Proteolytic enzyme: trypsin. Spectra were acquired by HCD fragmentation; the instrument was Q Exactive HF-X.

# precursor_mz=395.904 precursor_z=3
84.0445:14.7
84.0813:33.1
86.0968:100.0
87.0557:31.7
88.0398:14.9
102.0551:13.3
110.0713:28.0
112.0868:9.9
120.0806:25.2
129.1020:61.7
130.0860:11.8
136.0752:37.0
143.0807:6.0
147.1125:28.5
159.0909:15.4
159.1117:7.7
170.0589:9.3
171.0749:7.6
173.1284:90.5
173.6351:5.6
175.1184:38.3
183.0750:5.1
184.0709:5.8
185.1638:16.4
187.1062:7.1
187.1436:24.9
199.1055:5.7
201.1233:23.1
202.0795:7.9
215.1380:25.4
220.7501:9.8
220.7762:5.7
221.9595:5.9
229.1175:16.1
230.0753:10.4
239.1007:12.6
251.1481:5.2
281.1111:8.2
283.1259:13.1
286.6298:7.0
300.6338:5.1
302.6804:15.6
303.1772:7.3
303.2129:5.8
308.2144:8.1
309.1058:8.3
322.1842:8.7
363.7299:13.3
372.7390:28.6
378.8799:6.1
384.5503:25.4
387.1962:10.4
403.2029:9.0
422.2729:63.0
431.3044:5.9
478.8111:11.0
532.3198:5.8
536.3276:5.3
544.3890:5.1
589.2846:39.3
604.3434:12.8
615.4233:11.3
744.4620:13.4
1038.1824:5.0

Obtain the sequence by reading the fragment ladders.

With m/z 395.904 and charge 3+, the precursor has a neutral mass of 1184.690 Da.

Starting from water plus a proton (19.018), the y series reads from the C-terminus:
y1 147.1125: +128.0947 = K
y2 303.2129: +156.1004 = R
y3 431.3044: +128.0915 = K
y4 544.3890: +113.0846 = L/I
y5 615.4233: +71.0343 = A
y6 744.4620: +129.0387 = E
Step from the final y ion to the whole peptide (MH+): 441.24 = an unassigned stretch

Partial sequence: {441.24}EALKRK. L stands for leucine or isoleucine, which have the same mass.

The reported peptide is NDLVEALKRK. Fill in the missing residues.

441.24: NDLV, 441.222 by calculation
Whole peptide: calculated 1184.688 Da, measured 1184.690.

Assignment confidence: very strong
Peak identities:
mz,ion
86.0968,immonium L/I
422.2729,y7²⁺
129.1020,y1-H2O
84.0813,immonium K-NH3
87.0557,a1
372.7390,y6²⁺
147.1125,y1
88.0398,immonium D
84.0445,immonium E-H2O
744.4620,y6
363.7299,y6-H2O²⁺
102.0551,immonium E
130.0860,y1-NH3
615.4233,y5
478.8111,y8²⁺
230.0753,b2
112.0868,immonium R-NH3
308.2144,y5²⁺
202.0795,a2
431.3044,y3
303.2129,y2
536.3276,y9²⁺
544.3890,y4